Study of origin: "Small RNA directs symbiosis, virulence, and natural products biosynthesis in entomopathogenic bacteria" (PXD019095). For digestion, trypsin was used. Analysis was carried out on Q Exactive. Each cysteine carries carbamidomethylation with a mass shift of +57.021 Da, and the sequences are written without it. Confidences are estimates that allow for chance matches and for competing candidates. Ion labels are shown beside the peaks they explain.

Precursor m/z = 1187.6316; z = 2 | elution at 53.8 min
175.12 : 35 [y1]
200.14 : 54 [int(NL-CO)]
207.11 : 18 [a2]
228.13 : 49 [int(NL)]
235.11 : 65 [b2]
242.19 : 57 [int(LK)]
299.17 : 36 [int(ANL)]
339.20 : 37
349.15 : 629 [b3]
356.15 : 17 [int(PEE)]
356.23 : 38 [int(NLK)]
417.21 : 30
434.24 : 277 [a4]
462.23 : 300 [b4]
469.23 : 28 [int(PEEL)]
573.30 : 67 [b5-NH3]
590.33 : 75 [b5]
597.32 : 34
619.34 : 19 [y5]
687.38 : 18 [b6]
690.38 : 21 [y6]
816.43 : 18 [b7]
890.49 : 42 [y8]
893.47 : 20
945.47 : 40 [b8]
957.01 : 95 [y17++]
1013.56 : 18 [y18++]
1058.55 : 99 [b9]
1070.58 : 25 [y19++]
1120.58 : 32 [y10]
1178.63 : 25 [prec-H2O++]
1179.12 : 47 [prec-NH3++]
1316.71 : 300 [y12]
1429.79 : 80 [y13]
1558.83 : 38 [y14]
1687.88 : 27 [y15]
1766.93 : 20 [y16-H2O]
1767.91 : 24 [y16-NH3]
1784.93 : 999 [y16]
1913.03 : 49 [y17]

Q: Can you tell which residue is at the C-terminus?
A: Arginine [R].

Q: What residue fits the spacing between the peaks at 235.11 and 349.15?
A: The match is asparagine (N): gap 114.04, residue mass 114.04.

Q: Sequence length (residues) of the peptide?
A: It has 21 residues.

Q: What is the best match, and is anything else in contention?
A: YANLKPEELPVTESLATTIER, probability 99%

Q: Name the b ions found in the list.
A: b2, b3, b4, b5, b6, b7, b8 and b9.